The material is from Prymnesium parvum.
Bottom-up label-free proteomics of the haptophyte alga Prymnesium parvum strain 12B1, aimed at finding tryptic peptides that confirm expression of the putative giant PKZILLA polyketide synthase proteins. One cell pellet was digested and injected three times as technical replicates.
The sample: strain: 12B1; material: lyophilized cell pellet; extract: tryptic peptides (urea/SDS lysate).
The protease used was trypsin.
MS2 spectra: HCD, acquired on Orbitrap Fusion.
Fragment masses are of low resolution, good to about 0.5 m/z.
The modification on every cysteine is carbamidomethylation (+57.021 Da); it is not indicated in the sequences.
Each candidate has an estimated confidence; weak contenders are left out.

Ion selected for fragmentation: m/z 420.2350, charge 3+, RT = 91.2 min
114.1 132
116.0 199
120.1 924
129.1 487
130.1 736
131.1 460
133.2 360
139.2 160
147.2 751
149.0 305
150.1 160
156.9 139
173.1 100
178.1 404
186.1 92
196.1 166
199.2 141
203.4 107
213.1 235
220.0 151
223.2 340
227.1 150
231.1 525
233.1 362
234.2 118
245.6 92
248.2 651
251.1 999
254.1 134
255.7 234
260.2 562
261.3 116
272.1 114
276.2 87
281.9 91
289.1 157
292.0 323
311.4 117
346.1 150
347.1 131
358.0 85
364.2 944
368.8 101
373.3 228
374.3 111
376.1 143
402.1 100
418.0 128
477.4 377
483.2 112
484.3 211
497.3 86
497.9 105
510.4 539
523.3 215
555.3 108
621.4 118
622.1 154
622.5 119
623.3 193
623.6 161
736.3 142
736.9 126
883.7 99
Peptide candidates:
1) SCQFLLHLLK (firm, 99%)
Mass error: -5.7 ppm; Backbone bonds with an ion: 8 of 9; Protein match: 60S ribosomal protein L17 (AB1Y20_017522, A0AB34JNP1); Position in protein: 87-96; Species: Prymnesium parvum; Measured neutral mass: 1257.683 Da; Order not fixed by the main ion series: S1-C2
Peak identities: 147.2 is y1; 260.2 is y2; 373.3 is y3; 510.4 is y4; 623.3 is y5; 368.8 is y6++; 883.7 is y7; 248.2 is b2; 376.1 is b3; 523.3 is b4; 129.1 is y1-H2O; 120.1 is F immonium